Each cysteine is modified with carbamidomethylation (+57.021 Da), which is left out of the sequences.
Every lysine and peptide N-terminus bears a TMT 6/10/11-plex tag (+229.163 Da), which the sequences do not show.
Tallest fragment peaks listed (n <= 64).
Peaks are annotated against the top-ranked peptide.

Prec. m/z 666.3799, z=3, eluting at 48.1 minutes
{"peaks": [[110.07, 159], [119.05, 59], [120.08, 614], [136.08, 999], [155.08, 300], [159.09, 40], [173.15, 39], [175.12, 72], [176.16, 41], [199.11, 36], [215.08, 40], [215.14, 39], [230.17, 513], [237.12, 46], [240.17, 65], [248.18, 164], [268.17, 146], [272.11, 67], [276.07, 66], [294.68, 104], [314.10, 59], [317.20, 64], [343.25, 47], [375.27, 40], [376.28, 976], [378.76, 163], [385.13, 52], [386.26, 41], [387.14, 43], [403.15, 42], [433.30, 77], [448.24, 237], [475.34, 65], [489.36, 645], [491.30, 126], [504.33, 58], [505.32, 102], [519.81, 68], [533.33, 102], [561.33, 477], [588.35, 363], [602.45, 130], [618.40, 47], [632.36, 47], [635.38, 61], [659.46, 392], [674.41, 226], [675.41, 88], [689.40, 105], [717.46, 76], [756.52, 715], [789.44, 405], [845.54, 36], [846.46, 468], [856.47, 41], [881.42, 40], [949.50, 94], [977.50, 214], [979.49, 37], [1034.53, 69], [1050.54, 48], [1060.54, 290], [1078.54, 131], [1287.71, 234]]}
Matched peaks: y1 +K at 376.28, y2 +I at 489.36, y3 +I at 602.45, y4 +G at 659.46, y5 +P at 756.52, y5++ at 378.76, b1 +S at 317.20, b2 +M at 448.24, b3 +I at 561.33, b4 +I at 674.41, b5 +D at 789.44, b6 +G at 846.46, b7 +M at 977.50, b8 +T at 1078.54, b8-H2O at 1060.54, a3 at 533.33, internal PG at 155.08, internal PGI at 268.17, imm Y at 136.08, cleaved tag at 230.17
Best hit: SMIIDGMTYPGIIK
Match confidence: very high, 99%
Other candidates: nothing close
PTMs: only the fixed ones
Monoisotopic mass: 1996.1143 Da
Mass error: +1.8 ppm
Share of listed intensity explained: 66%
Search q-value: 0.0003
Protein: Inter-alpha-trypsin inhibitor heavy chain H4 (ITIH4, Q14624)
Cleavage: one end was not made by the enzyme
Order not fixed by the main ion series: none

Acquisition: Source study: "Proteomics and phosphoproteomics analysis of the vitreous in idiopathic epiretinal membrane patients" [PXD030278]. The sample under study is from Homo sapiens. Protease: trypsin. Which instrument and fragmentation? Orbitrap Exploris 480 and HCD.